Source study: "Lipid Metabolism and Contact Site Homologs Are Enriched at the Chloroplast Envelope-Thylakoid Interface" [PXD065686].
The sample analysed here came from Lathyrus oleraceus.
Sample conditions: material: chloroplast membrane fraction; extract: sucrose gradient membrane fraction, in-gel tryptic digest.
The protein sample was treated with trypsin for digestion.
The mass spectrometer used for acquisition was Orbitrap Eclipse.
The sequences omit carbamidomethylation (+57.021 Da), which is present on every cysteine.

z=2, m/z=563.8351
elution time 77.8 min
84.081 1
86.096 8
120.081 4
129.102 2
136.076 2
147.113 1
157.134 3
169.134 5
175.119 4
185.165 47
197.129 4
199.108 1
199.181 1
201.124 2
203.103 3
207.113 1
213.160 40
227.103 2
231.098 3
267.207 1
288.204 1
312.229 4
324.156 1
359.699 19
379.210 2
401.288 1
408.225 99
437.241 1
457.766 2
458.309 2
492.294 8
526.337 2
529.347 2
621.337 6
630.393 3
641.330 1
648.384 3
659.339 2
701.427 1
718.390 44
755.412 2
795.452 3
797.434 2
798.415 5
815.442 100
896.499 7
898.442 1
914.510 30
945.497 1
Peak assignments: 175.119 [y1+] | 379.210 [y3+] | 492.294 [y4+] | 621.337 [y5+] | 718.390 [y6+] | 359.699 [y6++] | 815.442 [y7+] | 408.225 [y7++] | 914.510 [y8+] | 213.160 [b2+] | 312.229 [b3+] | 797.434 [y7-H2O+] | 798.415 [y7-NH3+] | 896.499 [y8-H2O+] | 185.165 [a2+] | 169.134 [internal VP-CO] | 197.129 [internal VP] | 199.108 [internal PE-CO] | 227.103 [internal PE] | 324.156 [internal PPE] | 437.241 [internal PPEL] | 641.330 [internal PPELGF] | 86.096 [immonium L/I] | 120.081 [immonium F]
Best candidate: VIVPPELGFR (99%)
Modified residues: none
Chemical formula: C54H87N13O13
Calculated mass: 1125.6546 Da
Intensity explained: 90%
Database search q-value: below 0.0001
From protein: peptidylprolyl isomerase (KIW84_070097, A0A9D4ZTX9)
Protein's organism: Pisum sativum
Observed mass: 1125.656 Da
Residues the ladder does not order: V1-I2, G8-F9